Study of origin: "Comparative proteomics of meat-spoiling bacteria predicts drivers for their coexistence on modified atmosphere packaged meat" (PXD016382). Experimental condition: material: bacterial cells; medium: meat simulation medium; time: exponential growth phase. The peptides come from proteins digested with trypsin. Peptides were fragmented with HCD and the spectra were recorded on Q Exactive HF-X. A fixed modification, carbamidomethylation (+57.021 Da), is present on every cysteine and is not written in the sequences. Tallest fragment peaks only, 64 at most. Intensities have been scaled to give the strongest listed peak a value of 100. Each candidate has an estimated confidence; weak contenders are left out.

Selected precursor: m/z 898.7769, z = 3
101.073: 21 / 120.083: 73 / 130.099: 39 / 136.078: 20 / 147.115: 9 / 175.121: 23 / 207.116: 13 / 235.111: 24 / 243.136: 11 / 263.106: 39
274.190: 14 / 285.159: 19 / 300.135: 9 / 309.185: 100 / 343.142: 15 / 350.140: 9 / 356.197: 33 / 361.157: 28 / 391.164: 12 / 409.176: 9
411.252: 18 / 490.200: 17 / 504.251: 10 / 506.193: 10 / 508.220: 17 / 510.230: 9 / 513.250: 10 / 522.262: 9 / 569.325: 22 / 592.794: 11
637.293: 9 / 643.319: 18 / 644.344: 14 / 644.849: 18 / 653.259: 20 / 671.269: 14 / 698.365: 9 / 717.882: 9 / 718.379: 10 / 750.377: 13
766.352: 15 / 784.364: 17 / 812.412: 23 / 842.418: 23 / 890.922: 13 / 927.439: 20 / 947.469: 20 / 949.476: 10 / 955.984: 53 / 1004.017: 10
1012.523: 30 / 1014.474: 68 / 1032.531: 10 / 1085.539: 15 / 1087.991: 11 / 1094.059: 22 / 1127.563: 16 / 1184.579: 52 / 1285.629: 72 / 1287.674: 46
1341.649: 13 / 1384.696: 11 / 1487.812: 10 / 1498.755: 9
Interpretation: FDSGTYILNGQNVTGLSDNESAHVR
Posterior probability: 0.99
PTMs: none | Theoretical neutral mass: 2693.2681 Da | Explained intensity: 62% | Bonds covered: 19 of 24 | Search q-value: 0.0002 | Taxon: Carnobacterium maltaromaticum | Order not shown by the fragments: F1-D2, G4-T5, L8-N9, G10-Q11, S21-A22
Explained peaks:
| m/z | ion |
|---|---|
| 175.12 | y1 |
| 274.19 | y2 |
| 411.25 | y3 |
| 569.33 | y5 |
| 698.37 | y6 |
| 812.41 | y7 |
| 927.44 | y8 |
| 1014.47 | y9 |
| 1127.56 | y10 |
| 1184.58 | y11 |
| 592.79 | y11++ |
| 1285.63 | y12 |
| 643.32 | y12++ |
| 1384.70 | y13 |
| 1498.76 | y14 |
| 842.42 | y16++ |
| 955.98 | y18++ |
| 1012.52 | y19++ |
| 1094.06 | y20++ |
| 263.11 | b2 |
| 350.14 | b3 |
| 671.27 | b6 |
| 784.36 | b7 |
| 890.92 | y17-NH3++ |
| 947.47 | y18-NH3++ |
| 1004.02 | y19-NH3++ |
| 1085.54 | y20-NH3++ |
| 490.20 | b5-H2O |
| 653.26 | b6-H2O |
| 766.35 | b7-H2O |
| 235.11 | a2 |
| 300.14 | internal-NGQ |
| 409.18 | internal-SGTY |
| 101.07 | Q immonium |
| 120.08 | F immonium |
| 136.08 | Y immonium |
Probable second peptide in the scan: AVNAVQQTSFM(ox)DVLEK, charge 2, m/z 898.46; its peaks: y1 147.12, b3 285.16, b4 356.20, y6 750.38, y11 1341.65